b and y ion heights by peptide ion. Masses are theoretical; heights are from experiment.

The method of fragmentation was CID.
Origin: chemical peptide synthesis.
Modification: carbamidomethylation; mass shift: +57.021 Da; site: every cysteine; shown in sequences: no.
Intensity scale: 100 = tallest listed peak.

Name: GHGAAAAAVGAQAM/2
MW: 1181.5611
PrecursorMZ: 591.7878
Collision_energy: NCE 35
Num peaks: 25
221.095 7 y2
252.109 1 b3
304.151 2 b8^2
323.146 1 b4
349.154 6 y3
382.196 4 b10^2
394.183 4 b5
417.714 10 b11^2
465.220 7 b6
477.213 26 y5
481.744 56 b12^2
517.262 100 b13^2
536.258 18 b7
563.277 7 y13^2
576.281 25 y6
607.295 18 b8
647.318 11 y7
706.363 56 b9
718.355 4 y8
763.385 9 b10
789.392 3 y9
834.422 20 b11
860.429 2 y10
962.480 18 b12
1033.517 3 b13

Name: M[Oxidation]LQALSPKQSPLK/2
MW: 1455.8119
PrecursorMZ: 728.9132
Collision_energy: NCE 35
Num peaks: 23
261.127 5 b2
357.250 10 y3
389.185 19 b3
443.247 5 b8^2
444.282 14 y4
460.222 19 b4
572.340 10 y5
573.307 19 b5
598.854 29 y11^2
599.318 10 b11^2
655.396 10 y12^2
660.339 14 b6
700.435 19 y6
797.488 57 y7
884.520 100 y8
885.486 33 b8
997.604 38 y9
1013.545 10 b9
1068.641 43 y10
1100.577 10 b10
1196.700 14 y11
1197.630 5 b11
1310.714 10 b12

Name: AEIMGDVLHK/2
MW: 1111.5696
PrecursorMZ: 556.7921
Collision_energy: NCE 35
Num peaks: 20
201.087 21 b2
284.172 6 y2
314.171 30 b3
334.690 1 y6^2
397.256 5 y3
400.210 7 y7^2
445.212 7 b4
456.752 100 y8^2
483.739 2 b9^2
496.324 17 y4
502.233 7 b5
521.273 14 y9^2
611.351 8 y5
617.260 7 b6
668.373 91 y6
716.328 5 b7
799.413 82 y7
829.412 7 b8
912.497 39 y8
966.471 17 b9

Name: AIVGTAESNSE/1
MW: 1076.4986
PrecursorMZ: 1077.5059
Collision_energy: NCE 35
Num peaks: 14
349.135 2 y3
436.167 7 y4
442.266 2 b5
513.303 6 b6
565.210 12 y5
636.247 24 y6
642.346 51 b7
729.378 33 b8
737.295 7 y7
794.316 46 y8
843.421 24 b9
893.385 91 y9
930.453 100 b10
1006.469 4 y10

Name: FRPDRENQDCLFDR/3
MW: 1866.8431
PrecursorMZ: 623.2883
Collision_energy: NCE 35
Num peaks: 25
175.119 2 y1
290.146 2 y2
304.177 7 b2
336.682 2 b5^2
401.230 2 b3
437.214 5 y3
458.225 3 b7^2
516.257 13 b4
522.255 4 b8^2
534.232 1 y8^2
550.298 5 y4
579.768 36 b9^2
659.783 3 b10^2
672.358 1 b5
676.804 15 y10^2
710.329 27 y5
716.325 7 b11^2
734.318 2 y11^2
782.844 44 y12^2
789.860 10 b12^2
801.400 3 b6
825.356 5 y6
847.373 100 b13^2
953.415 1 y7
1067.458 1 y8

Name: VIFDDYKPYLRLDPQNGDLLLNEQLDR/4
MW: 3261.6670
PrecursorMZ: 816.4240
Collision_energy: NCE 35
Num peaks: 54
290.146 6 y2
387.691 3 y6^2
403.230 9 y3
444.233 9 y7^2
500.775 5 y8^2
508.613 2 b12^3
531.289 12 y4
557.317 3 y9^2
571.282 1 b9^2
590.282 2 b5
614.830 2 y10^2
621.993 1 b15^3
643.341 1 y11^2
660.007 2 b16^3
660.331 13 y5
670.352 2 y17^3
679.014 1 b17^3
700.362 2 y12^2
708.047 2 y18^3
717.357 18 b18^3
753.345 4 b6
755.051 6 b19^3
762.417 2 b12^2
774.374 49 y6
792.746 25 b20^3
794.752 7 y20^3
819.930 2 b13^2
830.441 5 b21^3
837.450 2 y21^3
868.456 7 b14^2
870.432 13 y15^2
881.440 2 b7
887.458 36 y7
891.805 3 y22^3
911.469 31 b23^3
932.486 7 b15^2
954.155 13 b24^3
968.489 3 y24^3
978.493 2 b8
989.507 4 b16^2
991.850 15 b25^3
1000.542 11 y8
1005.024 2 y17^2
1017.512 6 y25^3
1018.018 5 b17^2
1055.207 1 y26^3
1061.566 1 y18^2
1075.531 55 b18^2
1132.073 100 b19^2
1188.615 65 b20^2
1228.653 1 y10
1245.157 6 b21^2
1302.179 2 b22^2
1366.700 1 b23^2